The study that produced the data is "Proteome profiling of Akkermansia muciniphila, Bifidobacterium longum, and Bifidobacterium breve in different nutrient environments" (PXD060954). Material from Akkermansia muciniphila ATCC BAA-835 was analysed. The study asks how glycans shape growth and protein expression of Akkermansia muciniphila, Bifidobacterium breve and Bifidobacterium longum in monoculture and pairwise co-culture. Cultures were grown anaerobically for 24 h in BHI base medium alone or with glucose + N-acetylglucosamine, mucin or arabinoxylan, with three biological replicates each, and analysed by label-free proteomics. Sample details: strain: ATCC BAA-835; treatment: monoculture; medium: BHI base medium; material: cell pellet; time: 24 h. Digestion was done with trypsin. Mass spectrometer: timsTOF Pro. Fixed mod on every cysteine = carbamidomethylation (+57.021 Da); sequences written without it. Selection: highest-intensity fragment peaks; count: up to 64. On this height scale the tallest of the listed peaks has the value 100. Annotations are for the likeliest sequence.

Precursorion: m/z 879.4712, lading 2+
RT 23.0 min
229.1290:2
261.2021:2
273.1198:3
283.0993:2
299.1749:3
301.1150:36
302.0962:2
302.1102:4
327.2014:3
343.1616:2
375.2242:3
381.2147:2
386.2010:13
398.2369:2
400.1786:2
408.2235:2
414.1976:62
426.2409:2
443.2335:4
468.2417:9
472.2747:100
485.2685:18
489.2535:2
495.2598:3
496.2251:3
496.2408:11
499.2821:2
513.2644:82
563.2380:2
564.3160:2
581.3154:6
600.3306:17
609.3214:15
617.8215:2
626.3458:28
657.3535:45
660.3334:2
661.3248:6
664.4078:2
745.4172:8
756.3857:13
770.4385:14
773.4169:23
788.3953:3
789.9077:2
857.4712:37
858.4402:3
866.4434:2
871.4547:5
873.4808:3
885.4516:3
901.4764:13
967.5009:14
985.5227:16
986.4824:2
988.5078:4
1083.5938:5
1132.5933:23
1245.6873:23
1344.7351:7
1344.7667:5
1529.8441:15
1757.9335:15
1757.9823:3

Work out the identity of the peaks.
375.2242 is y3 +DLK | 472.2747 is y4 +P | 600.3306 is y5 +Q | 657.3535 is y6 +G | 770.4385 is y7 +I | 857.4712 is y8 +S | 985.5227 is y9 +Q | 1132.5933 is y10 +F | 1245.6873 is y11 +L | 301.1150 is b3 +DAN | 414.1976 is b4 +L | 513.2644 is b5 +V | 626.3458 is b6 +L | 773.4169 is b7 +F | 901.4764 is b8 +Q | 988.5078 is b9 +S | 283.0993 is b3-H2O | 495.2598 is b5-H2O | 496.2408 is b5-NH3 | 609.3214 is b6-NH3 | 756.3857 is b7-NH3 | 1083.5938 is b10-H2O | 273.1198 is a3 | 386.2010 is a4 | 485.2685 is a5 | 745.4172 is a7 | 873.4808 is a8 | 1757.9335 is precursor | 327.2014 is int. NLV | 398.2369 is int. ANLV

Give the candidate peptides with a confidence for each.
DANLVLFQSIGQPDLK, probability 99%

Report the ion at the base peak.
The ion observed at m/z 472.2747 is y4. It represents the last 4 residues (PDLK), charge 1+.